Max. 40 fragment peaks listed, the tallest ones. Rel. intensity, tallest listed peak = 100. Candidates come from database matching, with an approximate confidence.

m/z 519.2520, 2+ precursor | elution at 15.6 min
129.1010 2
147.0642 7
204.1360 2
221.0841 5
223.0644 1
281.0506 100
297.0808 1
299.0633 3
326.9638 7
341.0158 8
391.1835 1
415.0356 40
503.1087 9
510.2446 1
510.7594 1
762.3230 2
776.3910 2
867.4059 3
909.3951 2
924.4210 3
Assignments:
m/z 129.1010: y(1)-18
m/z 204.1360: y(2)
m/z 510.2446: precursor-18^2+
m/z 762.3230: y(7)
m/z 909.3951: y(8)
Candidate: KFDVNDDGK
Certainty: fairly high, 90%
Alternatives: none
Modified residues: none
Elemental formula: C44H68N12O17
Theoretical neutral mass: 1036.4825 Da
Error: +6.7 ppm
Cleavages seen: 3 of 8
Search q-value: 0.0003
Neutral mass: 1036.489 Da
Stretches of unproven order: D3-D7, G8-K9

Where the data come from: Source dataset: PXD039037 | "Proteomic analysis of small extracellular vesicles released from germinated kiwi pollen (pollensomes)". Sample source (organism): Actinidia chinensis. Conditions of this sample: material: extracellular vesicles from pollen; treatment: germinated pollen; medium: germination medium (10% sucrose, boric acid, calcium nitrate). Enzyme: trypsin. The peptides were measured on TripleTOF 6600.